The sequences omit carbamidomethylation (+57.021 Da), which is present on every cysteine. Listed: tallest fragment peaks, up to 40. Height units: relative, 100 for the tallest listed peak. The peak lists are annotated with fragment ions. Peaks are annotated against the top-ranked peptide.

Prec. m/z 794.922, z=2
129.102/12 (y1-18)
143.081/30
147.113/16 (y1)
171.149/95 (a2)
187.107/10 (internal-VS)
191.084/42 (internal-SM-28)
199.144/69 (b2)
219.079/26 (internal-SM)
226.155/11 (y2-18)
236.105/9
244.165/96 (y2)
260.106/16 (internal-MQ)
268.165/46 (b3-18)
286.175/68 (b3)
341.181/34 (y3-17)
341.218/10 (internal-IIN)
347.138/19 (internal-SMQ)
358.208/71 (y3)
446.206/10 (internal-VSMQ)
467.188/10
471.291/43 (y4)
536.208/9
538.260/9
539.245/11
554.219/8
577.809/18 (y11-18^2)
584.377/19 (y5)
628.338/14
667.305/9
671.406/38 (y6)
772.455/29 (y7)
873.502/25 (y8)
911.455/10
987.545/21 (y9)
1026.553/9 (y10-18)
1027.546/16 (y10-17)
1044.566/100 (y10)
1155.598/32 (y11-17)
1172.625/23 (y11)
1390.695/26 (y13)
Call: VVSMQGNTTSIINPK [near certain]
Modifications: none
Formula: C67H117N19O23S
Monoisotopic mass: 1587.8290 Da
Intensity explained: 90%
Measured neutral mass: 1587.829 Da
Termini: one end was not made by the enzyme

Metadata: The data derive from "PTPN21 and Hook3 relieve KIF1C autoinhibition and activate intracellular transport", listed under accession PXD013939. Sample: Homo sapiens. Purified KIF1C-GFP (with or without PTPN21-FERM) crosslinked with BS3 or EDC/sulfo-NHS, quenched, reduced, alkylated, trypsin digested, C18 stage-tip desalted; nano LC-MS/MS on Orbitrap Fusion, HCD, top speed mode. Experimental condition: material: purified recombinant KIF1C-GFP with PTPN21 FERM domain; treatment: PTPN21 FERM domain; salt: 150 mM NaCl. Proteins were proteolysed with trypsin. MS used: Orbitrap Fusion.